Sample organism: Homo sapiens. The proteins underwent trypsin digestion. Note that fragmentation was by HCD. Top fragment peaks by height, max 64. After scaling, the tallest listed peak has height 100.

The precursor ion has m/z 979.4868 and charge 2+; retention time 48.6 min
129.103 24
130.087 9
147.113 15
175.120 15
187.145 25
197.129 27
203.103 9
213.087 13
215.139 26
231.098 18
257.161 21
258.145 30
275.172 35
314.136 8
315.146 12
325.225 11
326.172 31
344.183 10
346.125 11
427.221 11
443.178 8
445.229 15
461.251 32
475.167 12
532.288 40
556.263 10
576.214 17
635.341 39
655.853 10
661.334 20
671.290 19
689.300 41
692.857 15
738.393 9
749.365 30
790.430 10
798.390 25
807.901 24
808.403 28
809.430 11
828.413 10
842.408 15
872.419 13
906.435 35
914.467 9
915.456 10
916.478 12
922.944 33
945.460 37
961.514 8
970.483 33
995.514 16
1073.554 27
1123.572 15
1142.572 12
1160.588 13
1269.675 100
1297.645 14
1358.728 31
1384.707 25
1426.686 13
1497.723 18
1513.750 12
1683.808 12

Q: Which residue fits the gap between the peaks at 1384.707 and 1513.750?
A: For a gap of 129.043, the match is glutamate (E), with residue mass 129.043.

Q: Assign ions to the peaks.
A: y1 147.113, y2 275.172, y3 461.251, y4 532.288, y5 661.334, y6 798.390, y7 945.460, y8 1073.554, y10 1269.675, y10(2+) 635.341, y11 1384.707, y11(2+) 692.857, y12 1513.750, y13(2+) 807.901, y14(2+) 872.419, y15(2+) 922.944, b2 215.139, b3 344.183, b4 445.229, b6 689.300, b10 1160.588, b11 1297.645, b12 1426.686, b13 1497.723, b13(2+) 749.365, b14 1683.808, b14(2+) 842.408, b15(2+) 906.435, y1-18 129.103, y1-17 130.087, y2-18 257.161, y2-17 258.145, b2-18 197.129, b3-18 326.172, b4-18 427.221, b5-18 556.263, b6-18 671.290, b9-18 995.514, b10-18 1142.572, a2 187.145, precursor-18(2+) 970.483, int. TE-28 203.103, int. DP 213.087, int. TE 231.098, int. WQ 315.146, int. PVK 325.225, int. TED 346.125, int. TEDP 443.178, int. ETED 475.167, int. PVKFHE 738.393, y13(2+) M+1 808.403

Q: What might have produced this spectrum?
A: ITETEDPVKFHEAWQK
Posterior probability: 99%

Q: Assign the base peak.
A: The ion y10 accounts for m/z 1269.675: the last 10 residues (PVKFHEAWQK), charge 1+.

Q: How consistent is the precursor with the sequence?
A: Referenced to the computed m/z of 979.4863, the error is +0.5 ppm.